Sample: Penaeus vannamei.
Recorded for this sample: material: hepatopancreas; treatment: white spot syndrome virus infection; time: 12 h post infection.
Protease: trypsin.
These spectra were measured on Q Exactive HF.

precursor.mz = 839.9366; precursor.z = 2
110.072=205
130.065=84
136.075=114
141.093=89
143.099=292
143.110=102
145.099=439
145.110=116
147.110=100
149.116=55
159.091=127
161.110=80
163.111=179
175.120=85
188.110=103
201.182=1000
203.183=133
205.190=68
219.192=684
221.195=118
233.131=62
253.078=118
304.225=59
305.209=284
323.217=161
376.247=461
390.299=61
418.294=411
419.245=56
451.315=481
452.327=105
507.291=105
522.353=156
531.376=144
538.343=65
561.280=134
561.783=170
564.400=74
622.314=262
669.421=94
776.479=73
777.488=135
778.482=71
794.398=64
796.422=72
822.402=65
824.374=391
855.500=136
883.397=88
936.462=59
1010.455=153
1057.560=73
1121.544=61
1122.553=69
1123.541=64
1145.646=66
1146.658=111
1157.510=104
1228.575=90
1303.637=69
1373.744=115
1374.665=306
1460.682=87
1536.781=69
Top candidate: [iTRAQ8plex]-AMDSDWFAK[iTRAQ8plex] (99%)
Modifications: an iTRAQ 8-plex tag on the N-terminus and an iTRAQ 8-plex tag on K9 | Theoretical neutral mass: 1677.8646 Da | Intensity explained: 29% | Bonds covered: 7 of 8 | Taxon: Penaeus vannamei | Observed mass: 1677.859 Da | Order not shown by the fragments: S4-D5
Peaks accounted for: {"451.315": "y1", "376.247": "b1", "824.374": "b5", "305.209": "whole tag", "622.314": "b3", "522.353": "y2", "1010.455": "b6", "855.500": "y4", "159.091": "imm(W)", "507.291": "b2", "1157.510": "b7", "669.421": "y3", "1228.575": "b8", "1057.560": "y6", "1303.637": "y8"}